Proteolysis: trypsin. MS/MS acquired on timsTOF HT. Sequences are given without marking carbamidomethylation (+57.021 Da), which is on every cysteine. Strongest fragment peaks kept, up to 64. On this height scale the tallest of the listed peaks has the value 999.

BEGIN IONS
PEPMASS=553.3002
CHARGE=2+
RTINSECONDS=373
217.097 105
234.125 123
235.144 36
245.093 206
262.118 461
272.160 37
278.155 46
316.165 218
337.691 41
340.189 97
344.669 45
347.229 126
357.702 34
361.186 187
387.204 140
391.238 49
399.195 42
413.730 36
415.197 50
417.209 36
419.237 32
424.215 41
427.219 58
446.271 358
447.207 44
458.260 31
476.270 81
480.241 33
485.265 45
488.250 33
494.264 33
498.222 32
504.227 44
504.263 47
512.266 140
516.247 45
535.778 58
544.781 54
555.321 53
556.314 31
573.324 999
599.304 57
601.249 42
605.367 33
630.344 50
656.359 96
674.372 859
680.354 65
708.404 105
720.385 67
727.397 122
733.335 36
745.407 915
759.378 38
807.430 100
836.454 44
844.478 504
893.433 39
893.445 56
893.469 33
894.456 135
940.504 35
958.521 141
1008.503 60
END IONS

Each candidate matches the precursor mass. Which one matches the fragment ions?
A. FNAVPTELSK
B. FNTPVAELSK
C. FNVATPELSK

Option C: FNVATPELSK.

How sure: near certain, 99%
Fragment matches: 347.229 [y3+], 476.270 [y4+], 573.324 [y5+], 674.372 [y6+], 337.691 [y6++], 745.407 [y7+], 844.478 [y8+], 958.521 [y9+], 262.118 [b2+], 361.186 [b3+], 458.260 [y4-H2O+], 656.359 [y6-H2O+], 727.397 [y7-H2O+], 940.504 [y9-H2O+], 245.093 [b2-NH3+], 415.197 [b4-NH3+], 516.247 [b5-NH3+], 234.125 [a2+], 544.781 [prec-NH3++], 272.160 [int VAT], 340.189 [int PEL], 427.219 [int PELS]
Likely co-fragmented peptide: VNSSDLTLMK, 2+, precursor 554.29. Ions: 278.155 [y2+], 391.238 [y3+], 605.367 [y5+], 807.430 [y7+], 894.456 [y8+], 1008.503 [y9+]